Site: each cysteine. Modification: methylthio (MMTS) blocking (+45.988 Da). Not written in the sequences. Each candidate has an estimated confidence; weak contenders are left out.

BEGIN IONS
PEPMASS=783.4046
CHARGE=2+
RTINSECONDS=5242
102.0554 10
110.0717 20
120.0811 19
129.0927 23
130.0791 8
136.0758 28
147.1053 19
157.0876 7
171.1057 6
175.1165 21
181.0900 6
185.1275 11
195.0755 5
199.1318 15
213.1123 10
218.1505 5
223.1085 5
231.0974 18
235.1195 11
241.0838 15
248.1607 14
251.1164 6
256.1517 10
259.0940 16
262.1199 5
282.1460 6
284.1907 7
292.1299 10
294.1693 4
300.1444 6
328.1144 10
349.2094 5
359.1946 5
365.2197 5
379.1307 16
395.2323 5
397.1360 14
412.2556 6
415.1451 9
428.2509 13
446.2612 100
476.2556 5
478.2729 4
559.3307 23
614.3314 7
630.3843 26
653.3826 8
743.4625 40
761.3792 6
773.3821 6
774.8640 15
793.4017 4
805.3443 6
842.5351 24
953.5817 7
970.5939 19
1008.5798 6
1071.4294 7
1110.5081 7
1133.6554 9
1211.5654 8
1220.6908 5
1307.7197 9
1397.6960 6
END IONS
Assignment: EESSYQVIALPTTK [99%]
Mods: none; Formula: C69H112N16O25; Calculated mass: 1564.7985 Da; Precursor error: -2.4 ppm; Share of listed intensity explained: 51%; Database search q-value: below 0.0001; Species: Gallus gallus; Neutral mass: 1564.795 Da; Order not shown by the fragments: A9-L10, T13-K14
Fragment annotation: 446.2612 y4, 743.4625 y7, 136.0758 immonium Y, 630.3843 y6, 842.5351 y8, 970.5939 y9, 231.0974 a2, 259.0940 b2, 241.0838 b2-18, 248.1607 y2, 428.2509 y4-18, 185.1275 IA internal, 328.1144 b3-18, 292.1299 YQ internal, 102.0554 a1, 415.1451 b4-18, 1307.7197 y12, 1133.6554 y10, 805.3443 b7-18, 412.2556 QVIA internal, 349.2094 y3, 1220.6908 y11

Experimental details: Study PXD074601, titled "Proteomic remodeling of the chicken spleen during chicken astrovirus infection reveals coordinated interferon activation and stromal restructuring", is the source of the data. Biological source: Gallus gallus. Sample conditions: strain: specific-pathogen-free White Leghorn; material: spleen; time: 4 days post-infection. Proteolysis was carried out with trypsin. The instrument was Q Exactive.